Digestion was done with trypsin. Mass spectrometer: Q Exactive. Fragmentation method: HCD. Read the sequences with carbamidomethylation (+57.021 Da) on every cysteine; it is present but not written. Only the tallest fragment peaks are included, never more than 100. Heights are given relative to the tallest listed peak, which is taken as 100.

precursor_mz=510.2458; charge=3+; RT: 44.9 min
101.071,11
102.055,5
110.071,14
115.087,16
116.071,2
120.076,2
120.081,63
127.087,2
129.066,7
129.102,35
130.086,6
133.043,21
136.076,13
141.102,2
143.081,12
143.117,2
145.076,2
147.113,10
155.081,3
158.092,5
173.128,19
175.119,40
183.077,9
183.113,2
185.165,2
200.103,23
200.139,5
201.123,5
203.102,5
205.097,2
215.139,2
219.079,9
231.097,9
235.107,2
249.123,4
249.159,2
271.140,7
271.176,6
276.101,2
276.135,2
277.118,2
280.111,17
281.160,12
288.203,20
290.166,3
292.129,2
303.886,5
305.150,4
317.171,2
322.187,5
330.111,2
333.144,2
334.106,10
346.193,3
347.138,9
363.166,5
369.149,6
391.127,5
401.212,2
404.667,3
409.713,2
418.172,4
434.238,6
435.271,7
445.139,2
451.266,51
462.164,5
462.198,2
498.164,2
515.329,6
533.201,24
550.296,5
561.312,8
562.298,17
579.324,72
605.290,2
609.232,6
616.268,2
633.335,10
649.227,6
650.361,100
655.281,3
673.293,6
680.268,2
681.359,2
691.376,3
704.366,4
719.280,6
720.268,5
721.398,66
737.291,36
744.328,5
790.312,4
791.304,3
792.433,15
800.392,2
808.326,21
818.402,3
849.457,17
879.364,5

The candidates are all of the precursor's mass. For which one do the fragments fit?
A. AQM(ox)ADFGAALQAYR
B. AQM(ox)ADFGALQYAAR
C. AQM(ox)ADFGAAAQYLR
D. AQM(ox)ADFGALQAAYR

C, peptide AQM(ox)ADFGAAAQYLR.

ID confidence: 0.99
Matched peaks: y1 175.12, y2 288.20, y3 451.27, y4 579.32, y4^2 290.17, y5 650.36, y6 721.40, y7 792.43, y8 849.46, b2 200.10, b3 347.14, b4 418.17, b5 533.20, b6 680.27, b7 737.29, b8 808.33, b9 879.36, y1-NH3 158.09, y2-NH3 271.18, y3-NH3 434.24, y4-H2O 561.31, y4-NH3 562.30, y5-NH3 633.34, y5-NH3^2 317.17, y6-NH3 704.37, b2-NH3 183.08, b3-NH3 330.11, b6-CH4SO 616.27, b7-CH4SO 673.29, b7-H2O 719.28, b7-NH3 720.27, b8-CH4SO 744.33, b8-H2O 790.31, b8-NH3 791.30, int. AA-CO 115.09, int. GA 129.07, int. AA 143.08, int. FG 205.10, int. M(ox)A 219.08, int. AAQ 271.14, int. QM(ox) 276.10, int. FGA 276.14, int. QY 292.13, int. M(ox)AD 334.11, int. AQY 363.17, int. QM(ox)AD 462.16, Q immonium 101.07, F immonium 120.08, Y immonium 136.08